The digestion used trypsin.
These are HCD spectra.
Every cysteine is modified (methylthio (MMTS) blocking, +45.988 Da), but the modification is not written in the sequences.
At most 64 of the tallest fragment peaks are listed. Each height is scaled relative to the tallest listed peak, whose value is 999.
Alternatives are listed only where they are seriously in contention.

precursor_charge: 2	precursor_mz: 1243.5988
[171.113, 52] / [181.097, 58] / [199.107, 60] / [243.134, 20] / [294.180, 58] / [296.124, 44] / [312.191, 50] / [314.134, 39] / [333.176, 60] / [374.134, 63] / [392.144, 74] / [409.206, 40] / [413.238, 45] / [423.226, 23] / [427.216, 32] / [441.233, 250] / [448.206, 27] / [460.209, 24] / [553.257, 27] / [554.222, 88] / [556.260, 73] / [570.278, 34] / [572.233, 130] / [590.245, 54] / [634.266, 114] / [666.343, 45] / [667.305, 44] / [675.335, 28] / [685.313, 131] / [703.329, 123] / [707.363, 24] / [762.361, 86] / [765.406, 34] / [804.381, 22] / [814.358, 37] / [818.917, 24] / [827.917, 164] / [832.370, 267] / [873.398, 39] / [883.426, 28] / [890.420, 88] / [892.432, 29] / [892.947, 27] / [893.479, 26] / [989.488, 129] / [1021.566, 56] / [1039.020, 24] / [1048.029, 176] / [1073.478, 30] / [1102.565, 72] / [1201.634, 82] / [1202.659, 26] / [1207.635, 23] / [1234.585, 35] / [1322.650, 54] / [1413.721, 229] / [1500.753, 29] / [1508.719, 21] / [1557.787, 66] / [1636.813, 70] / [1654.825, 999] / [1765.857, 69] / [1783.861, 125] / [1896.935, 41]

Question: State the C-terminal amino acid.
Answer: It is lysine (K).

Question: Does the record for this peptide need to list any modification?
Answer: No reportable modification.

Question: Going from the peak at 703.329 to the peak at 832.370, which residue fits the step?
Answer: Gap of 129.041 observed, consistent with residue mass 129.043 for glutamate (E).

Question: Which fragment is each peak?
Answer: 333.176 = y3 +GEK, 448.206 = y4 +D, 634.266 = y6 +GE, 762.361 = y7 +K, 890.420 = y8 +Q, 989.488 = y9 +V, 1102.565 = y10 +I, 1201.634 = y11 +V, 1413.721 = y13 +PD, 707.363 = y13^2, 1500.753 = y14 +S, 1654.825 = y16 +PG, 827.917 = y16^2, 1783.861 = y17 +E, 892.432 = y17^2, 1896.935 = y18 +L, 1048.029 = y20^2 +PT, 392.144 = b3 +EFD, 590.245 = b5 +PT, 703.329 = b6 +L, 832.370 = b7 +E, 1073.478 = b10 +PGS, 873.398 = y8-NH3, 1636.813 = y16-H2O, 818.917 = y16-H2O^2, 1765.857 = y17-H2O, 883.426 = y17-H2O^2, 1039.020 = y20-H2O^2, 374.134 = b3-H2O, 572.233 = b5-H2O, 685.313 = b6-H2O, 814.358 = b7-H2O, 675.335 = a6, 804.381 = a7, 1234.585 = p-H2O^2, 171.113 = int PT-CO, 181.097 = int PT-H2O, 199.107 = int PT, 243.134 = int LE, 294.180 = int PTL-H2O, 296.124 = int DPT-H2O, 312.191 = int PTL, 314.134 = int DPT, 427.216 = int DPTL, 441.233 = int PTLE, 553.257 = int PGSPDV

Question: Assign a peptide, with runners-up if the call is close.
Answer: EFDPTLEPGSPDVIVQKGEDGEK 99%

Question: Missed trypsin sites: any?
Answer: The enzyme failed to cut after K17, giving a count of 1.